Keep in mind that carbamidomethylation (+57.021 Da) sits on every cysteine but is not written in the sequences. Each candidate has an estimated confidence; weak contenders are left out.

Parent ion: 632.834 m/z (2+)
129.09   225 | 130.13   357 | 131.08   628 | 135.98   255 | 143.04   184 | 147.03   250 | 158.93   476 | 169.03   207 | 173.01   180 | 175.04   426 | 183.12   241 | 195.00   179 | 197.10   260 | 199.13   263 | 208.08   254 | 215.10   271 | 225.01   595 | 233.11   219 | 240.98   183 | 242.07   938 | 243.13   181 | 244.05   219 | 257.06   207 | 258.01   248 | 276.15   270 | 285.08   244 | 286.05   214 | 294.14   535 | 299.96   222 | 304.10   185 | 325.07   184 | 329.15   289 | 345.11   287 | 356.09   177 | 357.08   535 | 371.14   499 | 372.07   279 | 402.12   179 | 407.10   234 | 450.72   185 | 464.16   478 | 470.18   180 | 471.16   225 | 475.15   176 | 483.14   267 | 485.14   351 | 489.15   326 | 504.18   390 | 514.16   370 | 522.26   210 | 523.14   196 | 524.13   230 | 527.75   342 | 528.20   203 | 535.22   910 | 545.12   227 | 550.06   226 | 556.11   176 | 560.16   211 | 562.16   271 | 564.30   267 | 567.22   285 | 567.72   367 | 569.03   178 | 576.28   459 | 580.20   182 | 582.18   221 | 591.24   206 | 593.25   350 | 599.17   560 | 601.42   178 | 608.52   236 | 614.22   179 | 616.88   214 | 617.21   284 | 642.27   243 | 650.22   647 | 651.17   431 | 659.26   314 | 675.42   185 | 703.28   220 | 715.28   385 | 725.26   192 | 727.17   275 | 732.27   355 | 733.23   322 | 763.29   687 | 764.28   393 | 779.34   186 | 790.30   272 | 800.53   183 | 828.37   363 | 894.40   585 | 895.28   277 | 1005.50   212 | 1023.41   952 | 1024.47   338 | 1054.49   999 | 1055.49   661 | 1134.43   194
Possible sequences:
1. LQEMIDAGIFK (99%)
Calculated monoisotopic mass: 1263.6533 Da | Share of listed intensity explained: 29% | Backbone bonds with an ion: 10 of 10 | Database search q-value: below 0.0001 | Neutral mass: 1263.653 Da | Stretches of unproven order: none
Fragment matches:
147.03: y_1+
294.14: y_2+
407.10: y_3+
464.16: y_4+
535.22: y_5+
650.22: y_6+
763.29: y_7+
894.40: y_8+
1023.41: y_9+
576.28: y_10++
242.07: b_2+
371.14: b_3+
1134.43: y_10-NH3+
225.01: b_2-NH3+
485.14: b_4-NH3+
764.28: y_7+ isotope
895.28: y_8+ isotope
1024.47: y_9+ isotope

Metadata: The sample originates from Trichodesmium erythraeum IMS101. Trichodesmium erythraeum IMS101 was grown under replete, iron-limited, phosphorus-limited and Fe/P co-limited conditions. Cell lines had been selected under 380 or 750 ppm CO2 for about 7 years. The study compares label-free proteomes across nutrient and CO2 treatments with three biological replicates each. Conditions of this sample: strain: IMS101. Digest: trypsin. The instrument was Orbitrap Fusion. Fragment tolerance: 0.5 m/z.